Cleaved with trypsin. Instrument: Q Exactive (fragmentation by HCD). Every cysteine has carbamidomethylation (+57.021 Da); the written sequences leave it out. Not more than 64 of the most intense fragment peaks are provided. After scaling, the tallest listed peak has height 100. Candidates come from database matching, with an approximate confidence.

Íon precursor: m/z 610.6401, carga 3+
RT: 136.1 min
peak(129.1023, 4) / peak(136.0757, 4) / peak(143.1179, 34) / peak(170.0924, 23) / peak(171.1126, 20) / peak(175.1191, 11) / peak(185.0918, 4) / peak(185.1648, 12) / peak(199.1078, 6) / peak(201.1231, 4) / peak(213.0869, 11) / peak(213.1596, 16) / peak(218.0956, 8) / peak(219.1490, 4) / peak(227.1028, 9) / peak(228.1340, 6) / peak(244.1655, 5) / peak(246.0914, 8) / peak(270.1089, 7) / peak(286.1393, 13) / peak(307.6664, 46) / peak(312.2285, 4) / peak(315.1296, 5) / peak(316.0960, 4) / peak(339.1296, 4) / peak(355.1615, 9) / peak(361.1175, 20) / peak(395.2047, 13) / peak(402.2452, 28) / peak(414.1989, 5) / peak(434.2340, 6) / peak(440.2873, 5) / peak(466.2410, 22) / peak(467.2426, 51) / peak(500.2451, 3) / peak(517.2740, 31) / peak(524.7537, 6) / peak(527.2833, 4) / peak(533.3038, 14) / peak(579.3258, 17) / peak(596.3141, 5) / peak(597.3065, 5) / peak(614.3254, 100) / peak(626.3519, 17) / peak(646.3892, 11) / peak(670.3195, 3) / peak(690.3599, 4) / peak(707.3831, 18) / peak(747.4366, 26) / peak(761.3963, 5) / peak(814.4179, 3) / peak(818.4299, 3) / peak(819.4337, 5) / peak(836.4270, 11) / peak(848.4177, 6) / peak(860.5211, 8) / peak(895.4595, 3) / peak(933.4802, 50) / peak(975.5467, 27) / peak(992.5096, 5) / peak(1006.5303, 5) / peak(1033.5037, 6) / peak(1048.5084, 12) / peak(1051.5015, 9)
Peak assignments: y1 +R 175.1191; y4 +GGI 402.2452; y5 +S[+27.9949] 517.2740; y6 +P 614.3254; y6 2+ 307.6664; y7 +F 761.3963; b2 +VL 213.1596; b3 +V 312.2285; b4 +Q 440.2873; b6 +GE 626.3519; b9 +PDG 895.4595; y5-NH3 500.2451; y6-H2O 596.3141; b11-H2O 1051.5015; a2 185.1648; int. GGI 228.1340; int. PDG 270.1089; int. QGE 315.1296; int. VQGE 414.1989
Assignment: VLVQGEPDGSSFPS[+27.9949]GGIR
Assignment confidence: 0.90
Modifications: formylation on S14
Molecular formula: C79H124N22O28
Error: +1.6 ppm
Matched intensity: 37%
Backbone bonds with an ion: 10 of 17
Order taken from the database: V1-L2, G5-E6, P7-G9, G15-I17